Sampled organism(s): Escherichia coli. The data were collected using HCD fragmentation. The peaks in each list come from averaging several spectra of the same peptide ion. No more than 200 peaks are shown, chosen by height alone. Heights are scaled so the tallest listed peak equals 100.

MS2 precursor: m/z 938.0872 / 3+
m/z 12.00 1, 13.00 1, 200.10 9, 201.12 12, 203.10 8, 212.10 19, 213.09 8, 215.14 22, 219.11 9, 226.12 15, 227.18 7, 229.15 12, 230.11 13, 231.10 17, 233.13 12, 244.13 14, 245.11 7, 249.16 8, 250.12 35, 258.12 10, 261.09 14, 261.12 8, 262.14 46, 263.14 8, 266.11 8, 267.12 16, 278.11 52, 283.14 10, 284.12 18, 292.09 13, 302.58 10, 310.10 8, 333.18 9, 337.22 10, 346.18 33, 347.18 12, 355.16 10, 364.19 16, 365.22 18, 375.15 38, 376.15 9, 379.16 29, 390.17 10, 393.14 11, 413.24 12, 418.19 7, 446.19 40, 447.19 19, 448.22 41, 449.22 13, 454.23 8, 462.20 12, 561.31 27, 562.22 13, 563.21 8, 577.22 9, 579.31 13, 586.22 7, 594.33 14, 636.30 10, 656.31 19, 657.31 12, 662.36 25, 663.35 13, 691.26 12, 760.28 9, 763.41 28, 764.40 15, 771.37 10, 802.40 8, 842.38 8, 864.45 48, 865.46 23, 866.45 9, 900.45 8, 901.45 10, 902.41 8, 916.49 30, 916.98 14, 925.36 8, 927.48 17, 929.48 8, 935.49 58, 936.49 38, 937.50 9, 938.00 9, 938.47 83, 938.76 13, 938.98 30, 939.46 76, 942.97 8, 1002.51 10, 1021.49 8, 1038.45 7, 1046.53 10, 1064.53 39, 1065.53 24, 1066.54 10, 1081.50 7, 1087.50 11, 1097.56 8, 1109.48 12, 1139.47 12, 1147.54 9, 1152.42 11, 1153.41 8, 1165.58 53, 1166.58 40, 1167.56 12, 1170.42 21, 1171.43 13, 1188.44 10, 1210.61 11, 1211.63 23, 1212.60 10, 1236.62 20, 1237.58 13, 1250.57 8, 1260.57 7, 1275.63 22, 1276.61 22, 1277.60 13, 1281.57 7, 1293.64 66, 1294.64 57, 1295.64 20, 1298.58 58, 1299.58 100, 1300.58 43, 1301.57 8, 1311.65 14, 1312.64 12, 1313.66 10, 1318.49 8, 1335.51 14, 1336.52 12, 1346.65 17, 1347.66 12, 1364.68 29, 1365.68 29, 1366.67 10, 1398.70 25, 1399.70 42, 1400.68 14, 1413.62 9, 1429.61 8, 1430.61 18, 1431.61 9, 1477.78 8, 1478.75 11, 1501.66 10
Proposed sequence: NYTPYEGDE(diox)SFLAGATEATTTLWDK
Probability: 99%
Monoisotopic mass: 2811.2399 Da
Cleavages seen: 17 of 24
Protein match: Formate acetyltransferase 1 (pflB, P09373)
Position in protein: 33-57
Protein's organism: Escherichia coli
What each peak is: internal AGA = 200.10 | internal TT = 203.10 | internal GAT-H2O = 212.10 | internal TE-H2O = 213.09 | internal TL = 215.14 | internal GAT = 230.11 | internal TE = 231.10 | internal PY-CO = 233.13 | y2-H2O = 244.13 | y2-NH3 = 245.11 | a2 = 250.12 | b2-NH3 = 261.09 | internal PY = 261.12 | y2 = 262.14 | y2 iso1 = 263.14 | b2 = 278.11 | b3 = 379.16 | internal PYE = 390.17 | internal PYEG = 447.19 | y3 = 448.22 | y3 iso1 = 449.22 | y4 = 561.31 | internal PYEGD = 562.22 | internal PYEGD iso1 = 563.21 | y5 = 662.36 | y5 iso1 = 663.35 | y6 = 763.41 | y6 iso1 = 764.40 | y7 = 864.45 | y7 iso1 = 865.46 | y8 = 935.49 | y8 iso1 = 936.49 | y8 iso2 = 937.50 | y9-H2O = 1046.53 | y9 = 1064.53 | y9 iso1 = 1065.53 | y9 iso2 = 1066.54 | y20++ = 1087.50 | y10 = 1165.58 | y10 iso1 = 1166.58 | b10-H2O = 1170.42 | b10-H2O iso1 = 1171.43 | b10 = 1188.44 | y11 = 1236.62 | y12-H2O = 1275.63 | y12-NH3 = 1276.61 | y12-NH3 iso1 = 1277.60 | y12 = 1293.64 | y12 iso1 = 1294.64 | y12 iso2 = 1295.64 | b11-NH3 = 1318.49 | b11 = 1335.51 | b11 iso1 = 1336.52 | y13-H2O = 1346.65 | y13-H2O iso1 = 1347.66 | y13 = 1364.68 | y13 iso1 = 1365.68 | y13 iso2 = 1366.67